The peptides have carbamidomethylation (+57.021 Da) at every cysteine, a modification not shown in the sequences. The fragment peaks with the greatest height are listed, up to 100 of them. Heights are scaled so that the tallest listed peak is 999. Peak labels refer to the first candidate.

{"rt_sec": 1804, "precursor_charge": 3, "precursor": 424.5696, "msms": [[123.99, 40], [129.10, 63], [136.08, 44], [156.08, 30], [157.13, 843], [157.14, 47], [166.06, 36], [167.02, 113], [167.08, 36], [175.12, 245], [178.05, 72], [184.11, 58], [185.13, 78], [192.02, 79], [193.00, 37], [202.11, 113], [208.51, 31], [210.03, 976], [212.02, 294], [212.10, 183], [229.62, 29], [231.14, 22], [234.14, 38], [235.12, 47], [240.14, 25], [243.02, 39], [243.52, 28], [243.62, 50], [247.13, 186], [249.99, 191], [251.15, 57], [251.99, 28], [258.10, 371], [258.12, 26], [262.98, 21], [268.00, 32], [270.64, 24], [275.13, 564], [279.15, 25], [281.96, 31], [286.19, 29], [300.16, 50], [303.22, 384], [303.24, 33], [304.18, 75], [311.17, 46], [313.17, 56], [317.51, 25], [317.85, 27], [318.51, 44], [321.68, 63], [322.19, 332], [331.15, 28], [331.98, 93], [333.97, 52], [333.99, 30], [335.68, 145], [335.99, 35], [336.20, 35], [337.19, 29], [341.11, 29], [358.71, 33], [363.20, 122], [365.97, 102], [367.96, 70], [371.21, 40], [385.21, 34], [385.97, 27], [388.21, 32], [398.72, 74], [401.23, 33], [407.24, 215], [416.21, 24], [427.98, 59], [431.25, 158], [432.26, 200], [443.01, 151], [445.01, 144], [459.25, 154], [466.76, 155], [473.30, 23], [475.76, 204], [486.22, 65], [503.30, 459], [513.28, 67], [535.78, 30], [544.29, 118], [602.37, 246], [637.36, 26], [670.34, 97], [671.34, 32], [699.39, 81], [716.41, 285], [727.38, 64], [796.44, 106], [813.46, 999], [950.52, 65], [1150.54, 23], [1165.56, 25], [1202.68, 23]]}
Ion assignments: 175.12 (y1 +R), 303.22 (y2 +K), 432.26 (y3 +E), 503.30 (y4 +A), 602.37 (y5 +V), 716.41 (y6 +N), 358.71 (y6^2+), 813.46 (y7 +P), 407.24 (y7^2+), 950.52 (y8 +H), 475.76 (y8^2+), 317.51 (y8^3+), 544.29 (y9^2+ +H), 363.20 (y9^3+), 185.13 (b2 +AI), 322.19 (b3 +H), 459.25 (b4 +H), 670.34 (b6 +PN), 335.68 (b6^2+), 385.21 (b7^2+ +V), 286.19 (y2-17), 699.39 (y6-17), 796.44 (y7-17), 398.72 (y7-17^2+), 466.76 (y8-18^2+), 535.78 (y9-17^2+), 304.18 (b3-18), 157.13 (a2), 431.25 (a4), 184.11 (internal PN-28), 212.10 (internal PN), 235.12 (internal HP), 247.13 (internal HH-28), 251.15 (internal IH), 275.13 (internal HH), 300.16 (internal VAE), 311.17 (internal PNV), 388.21 (internal IHH), 486.22 (internal HHPN), 317.85 (y8^3+ isotope)
Best hit: AIHHPNVAEKR
Probability: 99%
Modifications: none | Error: -1.9 ppm | Backbone bonds with an ion: 9 of 10 | Residues the ladder does not order: A1-I2

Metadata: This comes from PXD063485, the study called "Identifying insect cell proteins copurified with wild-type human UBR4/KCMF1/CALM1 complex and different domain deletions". The sample originates from Trichoplusia ni. Experimental condition: strain: High Five cells; material: purified recombinant human UBR4/KCMF1/CALM1 complex with copurified insect proteins; extract: HisTrap affinity and size-exclusion purification. Proteolysis: trypsin. Instrument and fragmentation method: Orbitrap Exploris 480, HCD.